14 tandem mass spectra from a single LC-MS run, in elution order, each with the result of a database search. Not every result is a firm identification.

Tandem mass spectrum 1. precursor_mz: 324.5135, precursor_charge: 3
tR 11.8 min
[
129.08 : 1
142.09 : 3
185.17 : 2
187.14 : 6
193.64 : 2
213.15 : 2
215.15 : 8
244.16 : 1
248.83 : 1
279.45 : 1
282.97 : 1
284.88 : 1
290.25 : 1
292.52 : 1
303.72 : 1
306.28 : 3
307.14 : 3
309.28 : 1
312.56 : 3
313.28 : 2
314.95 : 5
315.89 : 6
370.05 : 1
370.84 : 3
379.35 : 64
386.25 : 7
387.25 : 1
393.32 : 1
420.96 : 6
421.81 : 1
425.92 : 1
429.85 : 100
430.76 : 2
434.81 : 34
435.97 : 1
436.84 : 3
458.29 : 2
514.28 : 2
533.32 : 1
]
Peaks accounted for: {"187.14": "a2", "215.15": "b2", "379.35": "y6^2", "386.25": "y3", "387.25": "y3 13C", "429.85": "y7^2", "458.29": "b4", "514.28": "y4"}
First choice: ITDKQPNR (favoured, 75%)

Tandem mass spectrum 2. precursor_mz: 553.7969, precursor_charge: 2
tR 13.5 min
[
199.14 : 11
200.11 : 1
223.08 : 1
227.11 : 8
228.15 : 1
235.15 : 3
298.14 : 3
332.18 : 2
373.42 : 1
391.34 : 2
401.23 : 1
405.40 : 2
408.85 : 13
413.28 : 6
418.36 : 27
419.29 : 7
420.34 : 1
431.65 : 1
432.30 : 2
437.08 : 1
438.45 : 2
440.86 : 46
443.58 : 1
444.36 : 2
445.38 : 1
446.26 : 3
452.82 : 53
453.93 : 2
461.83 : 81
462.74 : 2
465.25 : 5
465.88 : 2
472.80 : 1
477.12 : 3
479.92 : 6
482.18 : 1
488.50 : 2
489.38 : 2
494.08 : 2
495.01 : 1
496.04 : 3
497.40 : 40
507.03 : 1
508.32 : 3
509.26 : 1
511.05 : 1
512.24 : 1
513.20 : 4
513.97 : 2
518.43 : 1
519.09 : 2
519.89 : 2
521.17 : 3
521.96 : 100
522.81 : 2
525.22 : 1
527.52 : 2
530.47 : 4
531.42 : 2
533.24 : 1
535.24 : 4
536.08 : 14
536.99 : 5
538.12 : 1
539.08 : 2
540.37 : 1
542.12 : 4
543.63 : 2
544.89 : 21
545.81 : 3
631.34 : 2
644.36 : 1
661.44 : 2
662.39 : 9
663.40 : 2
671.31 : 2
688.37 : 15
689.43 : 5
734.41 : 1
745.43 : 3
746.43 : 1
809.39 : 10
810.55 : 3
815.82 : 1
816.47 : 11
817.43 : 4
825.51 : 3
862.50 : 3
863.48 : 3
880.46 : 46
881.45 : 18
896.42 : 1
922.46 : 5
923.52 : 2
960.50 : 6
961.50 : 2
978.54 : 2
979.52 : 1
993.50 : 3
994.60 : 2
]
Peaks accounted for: {"199.14": "a2", "227.11": "b2", "298.14": "b3", "419.29": "y4", "420.34": "y4 13C", "440.86": "y8^2", "497.40": "y9^2", "544.89": "prec-H2O^2", "662.39": "y6", "663.40": "y6 13C", "688.37": "b6", "689.43": "b6 13C", "809.39": "y7", "810.55": "y7 13C", "862.50": "y8-H2O", "880.46": "y8", "881.45": "y8 13C", "960.50": "b9", "961.50": "b9 13C", "993.50": "y9", "994.60": "y9 13C"}
First choice: ILAM(ox)NESGKK (secure, 99%)
Chemical formula: C46H83N13O16S
Intensity explained: 36%

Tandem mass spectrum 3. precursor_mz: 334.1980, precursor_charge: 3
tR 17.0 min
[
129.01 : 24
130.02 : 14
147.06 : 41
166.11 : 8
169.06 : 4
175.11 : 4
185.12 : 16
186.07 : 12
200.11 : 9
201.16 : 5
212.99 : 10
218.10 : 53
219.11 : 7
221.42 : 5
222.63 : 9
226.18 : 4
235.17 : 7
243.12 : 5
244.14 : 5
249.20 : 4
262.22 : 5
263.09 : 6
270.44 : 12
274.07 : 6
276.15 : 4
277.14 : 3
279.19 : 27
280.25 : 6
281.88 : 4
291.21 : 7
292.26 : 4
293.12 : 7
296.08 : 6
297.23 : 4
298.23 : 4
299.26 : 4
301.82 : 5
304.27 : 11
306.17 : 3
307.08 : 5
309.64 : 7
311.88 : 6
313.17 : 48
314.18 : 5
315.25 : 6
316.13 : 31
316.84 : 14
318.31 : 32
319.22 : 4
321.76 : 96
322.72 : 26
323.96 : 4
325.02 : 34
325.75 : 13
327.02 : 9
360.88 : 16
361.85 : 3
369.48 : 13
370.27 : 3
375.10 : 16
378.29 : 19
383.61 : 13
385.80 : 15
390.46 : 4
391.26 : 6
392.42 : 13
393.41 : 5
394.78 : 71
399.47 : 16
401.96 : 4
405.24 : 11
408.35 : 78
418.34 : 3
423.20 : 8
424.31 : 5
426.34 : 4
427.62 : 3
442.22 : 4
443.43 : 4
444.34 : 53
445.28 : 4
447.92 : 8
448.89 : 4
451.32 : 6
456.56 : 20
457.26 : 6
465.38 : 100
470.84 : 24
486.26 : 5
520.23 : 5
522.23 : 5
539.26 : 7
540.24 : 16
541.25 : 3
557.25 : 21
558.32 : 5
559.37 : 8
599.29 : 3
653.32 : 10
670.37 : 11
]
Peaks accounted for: -
First choice: not identified

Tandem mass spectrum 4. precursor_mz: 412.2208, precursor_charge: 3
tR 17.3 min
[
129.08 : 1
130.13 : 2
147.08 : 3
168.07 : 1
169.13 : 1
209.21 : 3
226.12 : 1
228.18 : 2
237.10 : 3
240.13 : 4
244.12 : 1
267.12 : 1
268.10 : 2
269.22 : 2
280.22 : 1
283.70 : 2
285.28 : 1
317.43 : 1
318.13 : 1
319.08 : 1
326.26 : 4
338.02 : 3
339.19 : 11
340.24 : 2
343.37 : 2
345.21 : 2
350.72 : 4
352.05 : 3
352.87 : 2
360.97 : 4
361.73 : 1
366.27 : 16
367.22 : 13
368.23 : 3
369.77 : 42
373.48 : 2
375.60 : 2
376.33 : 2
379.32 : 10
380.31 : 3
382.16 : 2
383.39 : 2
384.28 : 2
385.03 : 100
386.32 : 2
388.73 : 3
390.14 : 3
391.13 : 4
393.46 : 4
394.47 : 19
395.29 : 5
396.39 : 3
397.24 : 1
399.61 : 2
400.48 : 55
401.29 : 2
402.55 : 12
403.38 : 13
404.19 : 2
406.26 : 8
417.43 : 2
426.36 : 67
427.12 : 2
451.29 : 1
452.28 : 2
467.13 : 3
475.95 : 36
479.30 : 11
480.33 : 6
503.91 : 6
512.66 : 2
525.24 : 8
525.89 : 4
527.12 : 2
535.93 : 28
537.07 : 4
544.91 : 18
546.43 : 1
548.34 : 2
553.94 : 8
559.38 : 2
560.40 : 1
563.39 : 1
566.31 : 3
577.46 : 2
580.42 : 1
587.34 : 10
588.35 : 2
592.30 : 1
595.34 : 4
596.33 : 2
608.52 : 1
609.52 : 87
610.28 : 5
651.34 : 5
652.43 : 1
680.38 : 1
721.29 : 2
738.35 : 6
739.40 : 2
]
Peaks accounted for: {"147.08": "y1", "326.26": "y5^2", "366.27": "b4-H2O", "369.77": "y6^2 or y10^3", "384.28": "b4", "426.36": "y7^2", "475.95": "y8^2", "479.30": "b5-H2O", "525.24": "y9^2", "535.93": "b10-H2O^2", "544.91": "b10^2 or y10-H2O^2", "553.94": "y10^2", "651.34": "y5", "652.43": "y5 13C", "738.35": "y6", "739.40": "y6 13C"}
First choice: QGVVISNKM(ox)DK (probable, 95%)
Chemical formula: C51H91N15O18S
Intensity explained: 34%

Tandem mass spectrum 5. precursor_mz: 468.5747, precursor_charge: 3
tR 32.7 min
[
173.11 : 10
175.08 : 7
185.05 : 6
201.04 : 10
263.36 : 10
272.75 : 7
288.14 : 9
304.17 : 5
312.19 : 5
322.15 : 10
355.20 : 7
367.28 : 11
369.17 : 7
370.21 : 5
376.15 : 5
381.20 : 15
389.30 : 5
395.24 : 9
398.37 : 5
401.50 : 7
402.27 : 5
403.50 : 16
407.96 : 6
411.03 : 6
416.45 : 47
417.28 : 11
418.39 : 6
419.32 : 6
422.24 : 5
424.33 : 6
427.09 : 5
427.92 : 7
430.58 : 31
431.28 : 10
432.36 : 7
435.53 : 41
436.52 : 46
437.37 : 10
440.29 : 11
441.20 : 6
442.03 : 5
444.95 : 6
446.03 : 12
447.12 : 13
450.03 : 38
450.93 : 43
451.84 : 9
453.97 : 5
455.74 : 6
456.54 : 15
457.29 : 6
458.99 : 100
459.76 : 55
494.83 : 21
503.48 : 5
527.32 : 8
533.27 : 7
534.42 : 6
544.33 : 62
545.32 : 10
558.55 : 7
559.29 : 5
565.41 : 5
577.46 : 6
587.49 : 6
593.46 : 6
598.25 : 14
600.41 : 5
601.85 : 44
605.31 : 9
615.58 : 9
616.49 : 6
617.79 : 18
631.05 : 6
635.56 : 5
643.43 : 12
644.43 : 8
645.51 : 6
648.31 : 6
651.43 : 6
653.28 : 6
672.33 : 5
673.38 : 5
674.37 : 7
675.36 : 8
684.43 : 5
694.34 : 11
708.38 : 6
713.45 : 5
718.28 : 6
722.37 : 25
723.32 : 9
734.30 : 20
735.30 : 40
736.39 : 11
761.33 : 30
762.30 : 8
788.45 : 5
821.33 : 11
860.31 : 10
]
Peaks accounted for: {"175.08": "y1", "288.14": "y2", "322.15": "y5^2", "381.20": "b6^2", "416.45": "y3", "417.28": "y3 13C", "430.58": "b7^2", "494.83": "b8^2", "527.32": "y4-NH3", "544.33": "y4", "545.32": "y4 13C", "598.25": "b5", "615.58": "b10^2", "643.43": "y5", "761.33": "b6", "762.30": "b6 13C", "860.31": "b7"}
First choice: M(ox)EHAIYVQQLR (probable, 85%)
Chemical formula: C61H98N18O18S
Intensity explained: 24%

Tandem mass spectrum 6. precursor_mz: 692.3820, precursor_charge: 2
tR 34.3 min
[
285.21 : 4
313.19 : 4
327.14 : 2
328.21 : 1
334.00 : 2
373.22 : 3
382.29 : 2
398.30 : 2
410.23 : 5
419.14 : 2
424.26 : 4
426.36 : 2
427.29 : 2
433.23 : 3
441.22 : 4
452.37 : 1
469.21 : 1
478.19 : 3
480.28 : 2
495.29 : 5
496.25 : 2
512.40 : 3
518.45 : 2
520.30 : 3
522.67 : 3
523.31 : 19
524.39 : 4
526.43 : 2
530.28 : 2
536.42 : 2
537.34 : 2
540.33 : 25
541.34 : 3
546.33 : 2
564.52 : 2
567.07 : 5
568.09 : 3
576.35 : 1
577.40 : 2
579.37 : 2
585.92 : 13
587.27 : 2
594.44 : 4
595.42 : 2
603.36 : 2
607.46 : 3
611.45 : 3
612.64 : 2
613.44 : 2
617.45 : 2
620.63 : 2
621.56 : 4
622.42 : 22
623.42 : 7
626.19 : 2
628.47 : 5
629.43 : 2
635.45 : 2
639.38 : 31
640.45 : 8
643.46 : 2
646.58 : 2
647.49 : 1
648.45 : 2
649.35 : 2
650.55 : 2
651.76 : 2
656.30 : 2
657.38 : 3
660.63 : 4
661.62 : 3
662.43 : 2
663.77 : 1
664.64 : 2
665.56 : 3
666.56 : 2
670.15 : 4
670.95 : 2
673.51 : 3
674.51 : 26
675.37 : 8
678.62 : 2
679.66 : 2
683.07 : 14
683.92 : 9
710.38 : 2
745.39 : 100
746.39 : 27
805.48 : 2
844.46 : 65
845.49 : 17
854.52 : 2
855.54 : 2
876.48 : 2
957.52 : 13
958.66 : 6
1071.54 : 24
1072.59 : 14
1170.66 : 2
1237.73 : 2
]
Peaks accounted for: -
First choice: none found

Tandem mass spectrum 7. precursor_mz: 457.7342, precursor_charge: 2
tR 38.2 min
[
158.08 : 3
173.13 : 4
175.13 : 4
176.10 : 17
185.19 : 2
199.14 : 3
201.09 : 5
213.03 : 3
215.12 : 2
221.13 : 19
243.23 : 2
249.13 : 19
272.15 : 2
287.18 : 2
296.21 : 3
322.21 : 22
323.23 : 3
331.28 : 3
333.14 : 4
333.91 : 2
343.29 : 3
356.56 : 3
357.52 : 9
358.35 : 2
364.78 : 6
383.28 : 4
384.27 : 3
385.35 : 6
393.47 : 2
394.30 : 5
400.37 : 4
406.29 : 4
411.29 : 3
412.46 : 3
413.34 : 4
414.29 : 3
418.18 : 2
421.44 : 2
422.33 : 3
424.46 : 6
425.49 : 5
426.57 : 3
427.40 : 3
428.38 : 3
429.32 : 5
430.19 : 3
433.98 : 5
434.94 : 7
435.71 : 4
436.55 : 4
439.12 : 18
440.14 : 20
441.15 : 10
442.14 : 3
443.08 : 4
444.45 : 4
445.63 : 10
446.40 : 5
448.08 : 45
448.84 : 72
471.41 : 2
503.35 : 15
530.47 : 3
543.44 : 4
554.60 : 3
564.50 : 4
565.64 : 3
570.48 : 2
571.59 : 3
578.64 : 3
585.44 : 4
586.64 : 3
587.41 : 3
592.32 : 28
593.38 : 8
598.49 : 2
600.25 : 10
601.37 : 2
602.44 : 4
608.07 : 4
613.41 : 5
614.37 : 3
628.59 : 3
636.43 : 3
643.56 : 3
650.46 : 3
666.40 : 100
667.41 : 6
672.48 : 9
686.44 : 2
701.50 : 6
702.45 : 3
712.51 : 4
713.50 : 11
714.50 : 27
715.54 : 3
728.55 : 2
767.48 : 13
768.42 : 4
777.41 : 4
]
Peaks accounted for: -
First choice: unassigned

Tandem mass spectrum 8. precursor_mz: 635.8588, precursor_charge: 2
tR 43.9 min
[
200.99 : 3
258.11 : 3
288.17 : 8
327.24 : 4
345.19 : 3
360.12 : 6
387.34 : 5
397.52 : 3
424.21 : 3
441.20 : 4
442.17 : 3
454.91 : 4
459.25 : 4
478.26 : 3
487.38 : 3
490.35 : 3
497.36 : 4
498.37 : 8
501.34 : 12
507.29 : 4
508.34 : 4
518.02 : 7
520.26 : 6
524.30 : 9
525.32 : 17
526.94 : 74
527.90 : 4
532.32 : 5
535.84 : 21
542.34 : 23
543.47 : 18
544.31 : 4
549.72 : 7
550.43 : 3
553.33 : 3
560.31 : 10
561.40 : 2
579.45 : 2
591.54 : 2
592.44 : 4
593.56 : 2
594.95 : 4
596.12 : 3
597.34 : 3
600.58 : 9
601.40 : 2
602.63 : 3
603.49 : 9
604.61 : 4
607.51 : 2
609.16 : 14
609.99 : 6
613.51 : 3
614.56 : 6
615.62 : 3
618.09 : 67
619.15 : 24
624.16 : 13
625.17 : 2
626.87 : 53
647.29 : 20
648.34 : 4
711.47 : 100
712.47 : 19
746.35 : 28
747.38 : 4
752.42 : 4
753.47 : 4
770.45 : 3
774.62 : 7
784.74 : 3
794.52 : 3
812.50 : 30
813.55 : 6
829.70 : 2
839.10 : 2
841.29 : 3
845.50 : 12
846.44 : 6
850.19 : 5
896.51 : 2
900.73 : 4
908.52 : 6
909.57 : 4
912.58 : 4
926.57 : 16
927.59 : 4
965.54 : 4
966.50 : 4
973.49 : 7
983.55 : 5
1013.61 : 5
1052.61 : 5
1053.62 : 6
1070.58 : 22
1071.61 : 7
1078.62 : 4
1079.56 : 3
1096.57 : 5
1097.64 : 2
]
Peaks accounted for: {"258.11": "b3", "288.17": "y2", "327.24": "b4-H2O", "345.19": "b4", "387.34": "y3", "441.20": "b5-H2O", "459.25": "b5", "501.34": "y4", "526.94": "y10-H2O^2", "535.84": "y10^2", "542.34": "b6-H2O", "560.31": "b6", "561.40": "b6 13C", "614.56": "y5", "615.62": "y5 13C", "626.87": "prec-H2O^2", "711.47": "y6", "712.47": "y6 13C", "752.42": "b8-H2O", "770.45": "b8", "794.52": "y7-H2O", "812.50": "y7", "813.55": "y7 13C", "908.52": "y8-H2O", "926.57": "y8", "927.59": "y8 13C", "965.54": "b10-H2O", "983.55": "b10", "1013.61": "y9", "1052.61": "y10-H2O", "1053.62": "y10-NH3", "1070.58": "y10", "1071.61": "y10 13C", "1078.62": "b11-H2O", "1096.57": "b11", "1097.64": "b11 13C"}
First choice: SLGSNTPINVIR (secure, 99%)
Chemical formula: C54H95N17O18
Intensity explained: 53%

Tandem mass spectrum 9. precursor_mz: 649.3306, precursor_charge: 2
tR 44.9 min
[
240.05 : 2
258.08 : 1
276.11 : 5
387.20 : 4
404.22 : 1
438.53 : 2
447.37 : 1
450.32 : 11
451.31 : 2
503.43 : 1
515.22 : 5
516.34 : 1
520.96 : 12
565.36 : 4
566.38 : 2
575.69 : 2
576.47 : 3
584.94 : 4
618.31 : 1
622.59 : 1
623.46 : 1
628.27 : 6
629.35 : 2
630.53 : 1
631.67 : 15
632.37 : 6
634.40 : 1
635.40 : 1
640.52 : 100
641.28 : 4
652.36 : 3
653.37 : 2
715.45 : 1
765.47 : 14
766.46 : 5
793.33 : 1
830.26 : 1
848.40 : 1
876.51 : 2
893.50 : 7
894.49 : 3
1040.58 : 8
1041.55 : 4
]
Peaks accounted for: {"240.05": "b2-H2O", "387.20": "b3-H2O", "450.32": "y3", "451.31": "y3 13C", "515.22": "b4-H2O", "520.96": "y8^2", "565.36": "y4", "566.38": "y4 13C", "584.94": "y9^2", "628.27": "b5-H2O", "640.52": "prec-H2O^2", "652.36": "y5", "653.37": "y5 13C", "765.47": "y6", "766.46": "y6 13C", "848.40": "b7", "876.51": "y7-NH3", "893.50": "y7", "894.49": "y7 13C", "1040.58": "y8", "1041.55": "y8 13C"}
First choice: EQFQLSDFKR (secure, 98%)
Chemical formula: C58H88N16O18
Intensity explained: 78%

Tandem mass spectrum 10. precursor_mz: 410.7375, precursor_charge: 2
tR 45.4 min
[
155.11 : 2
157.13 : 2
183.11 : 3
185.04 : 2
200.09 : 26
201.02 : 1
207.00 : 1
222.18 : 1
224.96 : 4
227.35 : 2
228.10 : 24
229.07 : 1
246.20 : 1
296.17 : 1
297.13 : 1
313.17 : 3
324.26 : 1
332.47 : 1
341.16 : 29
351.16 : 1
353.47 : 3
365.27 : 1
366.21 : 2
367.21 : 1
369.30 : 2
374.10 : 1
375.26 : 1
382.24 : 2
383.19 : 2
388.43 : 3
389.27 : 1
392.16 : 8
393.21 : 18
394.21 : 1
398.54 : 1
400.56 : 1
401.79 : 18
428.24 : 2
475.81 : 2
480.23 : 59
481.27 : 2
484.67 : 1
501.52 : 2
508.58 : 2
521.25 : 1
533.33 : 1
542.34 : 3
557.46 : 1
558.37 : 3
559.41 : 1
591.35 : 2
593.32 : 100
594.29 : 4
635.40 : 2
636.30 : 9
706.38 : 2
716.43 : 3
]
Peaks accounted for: {"200.09": "a2", "228.10": "b2", "313.17": "a3", "341.16": "b3", "393.21": "y3", "394.21": "y3 13C", "401.79": "prec-H2O^2", "428.24": "b4", "480.23": "y4", "481.27": "y4 13C", "558.37": "b5-NH3", "593.32": "y5", "594.29": "y5 13C"}
First choice: NLISFAR (probable, 85%)
Chemical formula: C37H61N11O10
Intensity explained: 76%

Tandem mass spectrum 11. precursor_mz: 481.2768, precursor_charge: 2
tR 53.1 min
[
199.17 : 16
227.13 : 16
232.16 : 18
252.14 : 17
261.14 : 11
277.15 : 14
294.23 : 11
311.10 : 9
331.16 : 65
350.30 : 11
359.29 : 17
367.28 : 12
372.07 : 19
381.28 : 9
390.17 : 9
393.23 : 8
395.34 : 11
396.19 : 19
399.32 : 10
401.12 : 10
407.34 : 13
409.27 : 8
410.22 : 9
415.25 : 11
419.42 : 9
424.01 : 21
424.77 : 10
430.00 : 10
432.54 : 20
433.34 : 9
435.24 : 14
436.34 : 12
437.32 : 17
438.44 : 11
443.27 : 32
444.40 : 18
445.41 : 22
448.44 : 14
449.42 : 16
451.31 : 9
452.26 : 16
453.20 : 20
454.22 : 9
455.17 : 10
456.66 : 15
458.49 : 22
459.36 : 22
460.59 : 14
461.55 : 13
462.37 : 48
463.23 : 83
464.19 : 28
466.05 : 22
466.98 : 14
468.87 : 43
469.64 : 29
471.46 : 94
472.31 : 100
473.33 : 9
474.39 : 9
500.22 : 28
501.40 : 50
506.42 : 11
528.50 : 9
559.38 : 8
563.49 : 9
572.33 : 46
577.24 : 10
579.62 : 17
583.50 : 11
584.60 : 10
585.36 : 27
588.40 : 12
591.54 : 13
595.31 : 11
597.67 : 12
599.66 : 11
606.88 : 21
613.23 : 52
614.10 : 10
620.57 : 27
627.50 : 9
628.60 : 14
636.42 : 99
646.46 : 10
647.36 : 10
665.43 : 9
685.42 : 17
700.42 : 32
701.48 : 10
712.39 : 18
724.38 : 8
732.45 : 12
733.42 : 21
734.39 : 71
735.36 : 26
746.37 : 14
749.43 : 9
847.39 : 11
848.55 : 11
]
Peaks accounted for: -
First choice: none found

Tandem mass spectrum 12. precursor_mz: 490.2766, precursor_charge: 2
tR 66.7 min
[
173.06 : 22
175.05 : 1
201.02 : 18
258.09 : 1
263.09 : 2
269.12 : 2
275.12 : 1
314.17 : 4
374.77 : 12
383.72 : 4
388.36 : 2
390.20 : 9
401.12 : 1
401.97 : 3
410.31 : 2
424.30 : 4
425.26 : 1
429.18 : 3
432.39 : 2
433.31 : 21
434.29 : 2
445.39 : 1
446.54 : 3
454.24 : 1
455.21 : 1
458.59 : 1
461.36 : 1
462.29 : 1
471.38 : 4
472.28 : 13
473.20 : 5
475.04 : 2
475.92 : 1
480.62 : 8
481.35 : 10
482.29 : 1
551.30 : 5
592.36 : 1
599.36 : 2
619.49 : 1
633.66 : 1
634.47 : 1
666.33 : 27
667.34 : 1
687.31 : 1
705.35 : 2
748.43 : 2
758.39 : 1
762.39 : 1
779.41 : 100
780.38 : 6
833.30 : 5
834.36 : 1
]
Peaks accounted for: {"173.06": "a2", "201.02": "b2", "314.17": "b3", "390.20": "y6^2", "429.18": "b4", "481.35": "prec-H2O^2", "551.30": "y4", "666.33": "y5", "667.34": "y5 13C", "779.41": "y6", "780.38": "y6 13C", "833.30": "b7", "834.36": "b7 13C"}
First choice: SIIDYLQK (secure, 98%)
Chemical formula: C45H74N10O14
Intensity explained: 65%

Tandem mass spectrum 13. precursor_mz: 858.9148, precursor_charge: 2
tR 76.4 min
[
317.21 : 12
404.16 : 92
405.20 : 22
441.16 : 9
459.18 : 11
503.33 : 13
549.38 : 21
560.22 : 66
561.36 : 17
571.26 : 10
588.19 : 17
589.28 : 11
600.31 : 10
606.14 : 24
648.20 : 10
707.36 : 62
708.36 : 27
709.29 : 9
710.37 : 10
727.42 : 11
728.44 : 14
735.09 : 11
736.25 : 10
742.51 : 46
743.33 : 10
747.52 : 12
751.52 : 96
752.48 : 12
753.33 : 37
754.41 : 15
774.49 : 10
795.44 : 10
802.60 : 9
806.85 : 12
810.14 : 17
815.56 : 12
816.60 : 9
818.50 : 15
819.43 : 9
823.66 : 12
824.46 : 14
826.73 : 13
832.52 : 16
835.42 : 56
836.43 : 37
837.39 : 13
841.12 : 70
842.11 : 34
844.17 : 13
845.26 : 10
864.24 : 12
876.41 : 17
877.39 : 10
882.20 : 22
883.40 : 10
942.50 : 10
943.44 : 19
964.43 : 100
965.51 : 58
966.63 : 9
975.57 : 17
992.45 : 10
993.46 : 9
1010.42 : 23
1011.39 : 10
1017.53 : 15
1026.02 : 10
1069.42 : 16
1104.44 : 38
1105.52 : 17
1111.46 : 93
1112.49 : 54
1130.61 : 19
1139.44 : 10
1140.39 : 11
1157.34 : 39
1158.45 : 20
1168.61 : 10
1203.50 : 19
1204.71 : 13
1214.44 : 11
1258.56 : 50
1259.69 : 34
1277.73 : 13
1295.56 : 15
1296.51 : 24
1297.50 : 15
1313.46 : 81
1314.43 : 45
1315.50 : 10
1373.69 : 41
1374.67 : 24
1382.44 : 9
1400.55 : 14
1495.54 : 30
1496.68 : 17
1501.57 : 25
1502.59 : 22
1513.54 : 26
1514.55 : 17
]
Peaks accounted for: {"317.21": "y3", "404.16": "y4", "405.20": "y4 13C", "441.16": "b4-H2O", "459.18": "b4", "503.33": "y5", "560.22": "y6", "561.36": "y6 13C", "588.19": "b5-H2O", "606.14": "b5", "707.36": "y7", "708.36": "y7 13C", "751.52": "y13^2", "753.33": "b6", "754.41": "b6 13C", "815.56": "y14^2", "835.42": "y8", "836.43": "y8 13C", "864.24": "b7-H2O", "882.20": "b7", "883.40": "b7 13C", "964.43": "y9", "965.51": "y9 13C", "1010.42": "b8", "1011.39": "b8 13C", "1111.46": "y10", "1112.49": "y10 13C", "1139.44": "b9-H2O", "1140.39": "b9-NH3", "1157.34": "b9", "1158.45": "b9 13C", "1214.44": "b10", "1258.56": "y11", "1259.69": "y11 13C", "1295.56": "b11-H2O", "1296.51": "b11-NH3", "1297.50": "b11-NH3 13C", "1313.46": "b11", "1314.43": "b11 13C", "1373.69": "y12", "1374.67": "y12 13C", "1382.44": "b12-H2O", "1400.55": "b12", "1495.54": "b13-H2O", "1496.68": "b13-H2O 13C", "1501.57": "y13", "1502.59": "y13 13C", "1513.54": "b13", "1514.55": "b13 13C"}
First choice: SQQDFFEQFGVSIGK (secure, 99%)
Chemical formula: C78H113N19O25
Intensity explained: 67%

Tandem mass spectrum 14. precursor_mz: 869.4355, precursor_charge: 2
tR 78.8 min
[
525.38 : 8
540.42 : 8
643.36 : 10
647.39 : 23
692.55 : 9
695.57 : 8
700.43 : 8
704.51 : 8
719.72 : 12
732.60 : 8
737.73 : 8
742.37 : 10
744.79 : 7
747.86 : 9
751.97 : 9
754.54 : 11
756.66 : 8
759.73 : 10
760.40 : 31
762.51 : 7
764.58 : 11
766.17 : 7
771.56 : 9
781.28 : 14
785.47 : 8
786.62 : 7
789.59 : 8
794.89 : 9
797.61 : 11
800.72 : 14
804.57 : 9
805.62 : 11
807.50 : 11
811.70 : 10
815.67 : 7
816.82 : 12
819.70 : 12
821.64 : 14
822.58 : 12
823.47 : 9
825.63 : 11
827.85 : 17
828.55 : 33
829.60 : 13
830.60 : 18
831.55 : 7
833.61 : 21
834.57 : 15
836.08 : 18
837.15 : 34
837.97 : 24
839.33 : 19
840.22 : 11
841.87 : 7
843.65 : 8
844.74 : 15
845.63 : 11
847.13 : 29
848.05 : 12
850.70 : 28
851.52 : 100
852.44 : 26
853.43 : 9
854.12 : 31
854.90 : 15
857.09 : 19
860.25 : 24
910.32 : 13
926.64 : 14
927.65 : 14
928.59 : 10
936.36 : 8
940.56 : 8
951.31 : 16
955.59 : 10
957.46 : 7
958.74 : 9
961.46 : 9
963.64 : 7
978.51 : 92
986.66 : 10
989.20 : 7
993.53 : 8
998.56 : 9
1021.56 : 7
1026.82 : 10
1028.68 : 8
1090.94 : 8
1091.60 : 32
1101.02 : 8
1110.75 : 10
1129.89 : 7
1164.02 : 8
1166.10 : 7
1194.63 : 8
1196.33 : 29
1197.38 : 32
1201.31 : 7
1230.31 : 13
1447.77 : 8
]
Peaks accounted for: -
First choice: no confident match

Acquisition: Enzyme used for proteolysis: trypsin. Spectra were recorded on LTQ Orbitrap Velos using CID fragmentation. Fragment masses are of low resolution, good to about 0.5 m/z.